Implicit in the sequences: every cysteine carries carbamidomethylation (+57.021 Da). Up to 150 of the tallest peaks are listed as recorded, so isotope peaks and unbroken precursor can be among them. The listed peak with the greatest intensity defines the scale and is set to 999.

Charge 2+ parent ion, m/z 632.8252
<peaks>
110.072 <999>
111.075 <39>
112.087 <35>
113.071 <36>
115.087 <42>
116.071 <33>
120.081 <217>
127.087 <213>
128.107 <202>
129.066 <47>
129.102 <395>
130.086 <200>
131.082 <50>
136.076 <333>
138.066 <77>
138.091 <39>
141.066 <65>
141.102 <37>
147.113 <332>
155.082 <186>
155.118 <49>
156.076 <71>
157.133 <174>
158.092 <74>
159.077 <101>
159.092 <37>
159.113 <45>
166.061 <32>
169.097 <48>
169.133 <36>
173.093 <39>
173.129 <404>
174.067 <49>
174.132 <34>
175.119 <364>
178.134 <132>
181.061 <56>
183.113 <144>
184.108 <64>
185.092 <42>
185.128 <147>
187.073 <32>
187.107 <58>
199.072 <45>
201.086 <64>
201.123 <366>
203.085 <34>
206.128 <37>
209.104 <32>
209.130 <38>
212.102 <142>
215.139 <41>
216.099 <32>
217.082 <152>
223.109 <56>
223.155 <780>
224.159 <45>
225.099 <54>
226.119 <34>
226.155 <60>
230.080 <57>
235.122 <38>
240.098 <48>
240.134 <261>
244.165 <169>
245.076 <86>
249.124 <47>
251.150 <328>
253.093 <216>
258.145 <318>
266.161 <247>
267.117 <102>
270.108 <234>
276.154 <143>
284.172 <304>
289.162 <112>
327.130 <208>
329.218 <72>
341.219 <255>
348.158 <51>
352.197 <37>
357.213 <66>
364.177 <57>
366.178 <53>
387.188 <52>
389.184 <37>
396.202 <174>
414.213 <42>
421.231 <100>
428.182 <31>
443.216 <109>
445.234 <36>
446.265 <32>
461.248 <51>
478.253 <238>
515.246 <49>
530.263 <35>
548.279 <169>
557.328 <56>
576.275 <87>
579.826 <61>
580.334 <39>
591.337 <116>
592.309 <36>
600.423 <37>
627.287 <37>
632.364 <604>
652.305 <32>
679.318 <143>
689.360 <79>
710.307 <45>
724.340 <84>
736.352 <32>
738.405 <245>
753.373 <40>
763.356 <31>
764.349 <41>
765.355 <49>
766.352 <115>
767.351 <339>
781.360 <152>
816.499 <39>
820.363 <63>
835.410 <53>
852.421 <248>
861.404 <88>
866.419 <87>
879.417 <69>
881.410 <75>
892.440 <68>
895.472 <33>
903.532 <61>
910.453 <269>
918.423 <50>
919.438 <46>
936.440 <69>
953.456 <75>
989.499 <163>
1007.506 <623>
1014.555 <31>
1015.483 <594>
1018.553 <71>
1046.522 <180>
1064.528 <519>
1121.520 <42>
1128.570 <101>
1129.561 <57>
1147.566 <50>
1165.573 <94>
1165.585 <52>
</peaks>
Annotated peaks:
- Imm-H, 110.072
- Imm-H iso1, 111.075
- Imm-F, 120.081
- y1-H2O+, 129.102
- y1-NH3+, 130.086
- y1+, 147.113
- a2+, 173.129
- a2+ iso1, 174.132
- b2-H2O+, 183.113
- b2+, 201.123
- int GPG, 212.102
- b3-H2O+, 240.134
- b3+, 258.145
- y2-H2O+, 266.161
- int PGD, 270.108
- y2+, 284.172
- int GPGD, 327.130
- y3+, 421.231
- int LGHH, 445.234
- y4+, 478.253
- int PGDFL, 530.263
- y5+, 591.337
- y6+, 738.405
- y8-H2O+, 892.440
- y8+, 910.453
- y9-H2O+, 989.499
- y9+, 1007.506
- y10-H2O+, 1046.522
- y10+, 1064.528
- y11-H2O+, 1147.566
- y11+, 1165.573
Match: VTGPGDFLGHHK, probability 99%
PTMs: none
Calculated mass: 1263.6360 Da
Error: -0.1 ppm
Matched intensity: 40%
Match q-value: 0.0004
Observed mass: 1263.636 Da
Order taken from the database: G5-D6

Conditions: Species in the dataset: Spodoptera frugiperda and Trichoplusia ni. Digestion was done with trypsin. Fragments with a clear isotope pattern were recalculated as singly charged ions.